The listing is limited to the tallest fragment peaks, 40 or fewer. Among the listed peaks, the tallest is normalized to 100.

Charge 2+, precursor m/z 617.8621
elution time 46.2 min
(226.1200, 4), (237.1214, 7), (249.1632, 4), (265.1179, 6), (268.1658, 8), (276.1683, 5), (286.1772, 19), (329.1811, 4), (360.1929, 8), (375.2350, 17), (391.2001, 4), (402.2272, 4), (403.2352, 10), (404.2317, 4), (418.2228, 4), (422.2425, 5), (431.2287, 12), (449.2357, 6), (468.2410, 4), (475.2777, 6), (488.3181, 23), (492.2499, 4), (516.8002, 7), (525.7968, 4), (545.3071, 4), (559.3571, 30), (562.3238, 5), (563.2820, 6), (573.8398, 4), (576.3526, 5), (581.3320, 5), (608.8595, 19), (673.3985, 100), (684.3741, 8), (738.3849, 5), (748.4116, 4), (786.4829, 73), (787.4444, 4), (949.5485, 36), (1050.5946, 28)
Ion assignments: 276.1683 (y2+ +TR), 375.2350 (y3+ +V), 488.3181 (y4+ +I), 559.3571 (y5+ +A), 673.3985 (y6+ +N), 786.4829 (y7+ +L), 949.5485 (y8+ +Y), 475.2777 (y8++), 1050.5946 (y9+ +T), 525.7968 (y9++), 286.1772 (b3+ +ALT), 449.2357 (b4+ +Y), 562.3238 (b5+ +L), 516.8002 (y9-H2O++), 268.1658 (b3-H2O+), 431.2287 (b4-H2O+), 608.8595 (precursor-H2O++), 237.1214 (int. TY-CO), 265.1179 (int. TY), 391.2001 (int. YLN)
Hits:
1. ALTYLNAIVTR: almost certain, 99%
Modifications: none
Elemental formula: C56H95N15O16
Calculated mass: 1233.7081 Da
Mass error: +1.2 ppm
Matched intensity: 80%

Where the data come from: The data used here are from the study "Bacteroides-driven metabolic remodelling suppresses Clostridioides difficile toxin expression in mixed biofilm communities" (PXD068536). Material from Phocaeicola dorei CL02T00C15 was analysed. Digestion of the proteins employed trypsin. MS instrument: timsTOF Pro.